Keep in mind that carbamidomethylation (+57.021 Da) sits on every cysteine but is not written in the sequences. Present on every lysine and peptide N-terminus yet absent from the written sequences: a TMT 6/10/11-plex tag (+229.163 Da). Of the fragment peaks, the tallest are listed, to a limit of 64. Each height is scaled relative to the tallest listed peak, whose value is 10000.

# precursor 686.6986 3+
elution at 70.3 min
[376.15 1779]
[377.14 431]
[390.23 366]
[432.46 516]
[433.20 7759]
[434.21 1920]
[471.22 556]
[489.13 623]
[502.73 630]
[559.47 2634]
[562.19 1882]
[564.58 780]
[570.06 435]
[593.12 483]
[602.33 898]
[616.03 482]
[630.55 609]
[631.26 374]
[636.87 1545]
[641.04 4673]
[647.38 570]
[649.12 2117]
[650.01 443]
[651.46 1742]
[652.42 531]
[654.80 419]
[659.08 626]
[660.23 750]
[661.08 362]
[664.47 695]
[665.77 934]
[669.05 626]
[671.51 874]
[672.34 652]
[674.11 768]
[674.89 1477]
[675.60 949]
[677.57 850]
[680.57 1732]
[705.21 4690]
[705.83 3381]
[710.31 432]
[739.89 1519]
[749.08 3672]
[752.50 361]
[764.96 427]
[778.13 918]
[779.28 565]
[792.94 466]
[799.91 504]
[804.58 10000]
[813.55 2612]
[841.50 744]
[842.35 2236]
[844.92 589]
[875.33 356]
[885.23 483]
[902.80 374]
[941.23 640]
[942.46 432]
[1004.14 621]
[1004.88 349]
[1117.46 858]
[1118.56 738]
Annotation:
376.15: y1
377.14: y1 iso1
433.20: y2
434.21: y2 iso1
502.73: b7²⁺
559.47: b8²⁺
562.19: y3
602.33: b4
631.26: y4-H2O
641.04: b9²⁺
649.12: y4 or y9²⁺
680.57: precursor-H2O³⁺
705.21: b10²⁺
739.89: b11-H2O²⁺
749.08: b11²⁺
778.13: y11²⁺ or y5
804.58: b12-H2O²⁺
813.55: b12²⁺
842.35: b13²⁺
875.33: b6
1117.46: b8
1118.56: b8 iso1
Top hit: VSSVCLELYESEGK (prob. 0.99)
PTMs: only the fixed ones
Share of listed intensity explained: 64%
Bonds covered: 9 of 13
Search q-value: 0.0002

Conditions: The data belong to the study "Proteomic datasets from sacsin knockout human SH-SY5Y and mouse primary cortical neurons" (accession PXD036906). Sampled organism(s): Mus musculus. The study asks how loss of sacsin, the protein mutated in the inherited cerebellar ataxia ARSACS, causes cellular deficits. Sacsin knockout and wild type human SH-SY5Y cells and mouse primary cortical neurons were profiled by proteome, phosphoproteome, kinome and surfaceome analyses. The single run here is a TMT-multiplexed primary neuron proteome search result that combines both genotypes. Proteins were subjected to digestion with trypsin. Fragmentation: CID. MS2 resolution: low (0.5 m/z tolerance).